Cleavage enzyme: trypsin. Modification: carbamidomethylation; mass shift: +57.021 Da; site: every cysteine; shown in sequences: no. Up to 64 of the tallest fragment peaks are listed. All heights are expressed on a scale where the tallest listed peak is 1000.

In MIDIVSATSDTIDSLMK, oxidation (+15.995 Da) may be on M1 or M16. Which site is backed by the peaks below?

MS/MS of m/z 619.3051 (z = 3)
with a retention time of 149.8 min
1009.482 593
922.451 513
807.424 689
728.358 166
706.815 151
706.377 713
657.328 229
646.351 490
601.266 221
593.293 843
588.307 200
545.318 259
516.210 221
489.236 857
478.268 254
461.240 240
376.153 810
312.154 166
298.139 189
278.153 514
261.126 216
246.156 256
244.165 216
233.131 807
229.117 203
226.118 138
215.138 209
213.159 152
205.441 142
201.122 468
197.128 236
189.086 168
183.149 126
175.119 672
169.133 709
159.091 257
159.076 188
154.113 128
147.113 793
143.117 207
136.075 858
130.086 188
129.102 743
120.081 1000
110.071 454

The site is M1, that is, M[Oxidation]IDIVSATSDTIDSLMK. When tested against b3 at 376.153, b4 at 489.236 and y5 at 593.293, the placement at M1 holds and the placement at M16 does not.

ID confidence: 99%
Fragment ions:
  147.113 y1 +K
  278.153 y2 +M
  478.268 y4 +SL
  593.293 y5 +D
  706.377 y6 +I
  807.424 y7 +T
  922.451 y8 +D
  1009.482 y9 +S
  261.126 b2 +M[Oxidation]I
  376.153 b3 +D
  489.236 b4 +I
  588.307 b5 +V
  129.102 y1-H2O
  130.086 y1-NH3
  461.240 y4-NH3
  197.128 b2-CH4SO
  312.154 b3-CH4SO
  657.328 b6-H2O
  728.358 b7-H2O
  233.131 a2
  159.076 int. SA
  189.086 int. TS
  201.122 int. SL
  213.159 int. IV
  215.138 int. TI
  229.117 int. ID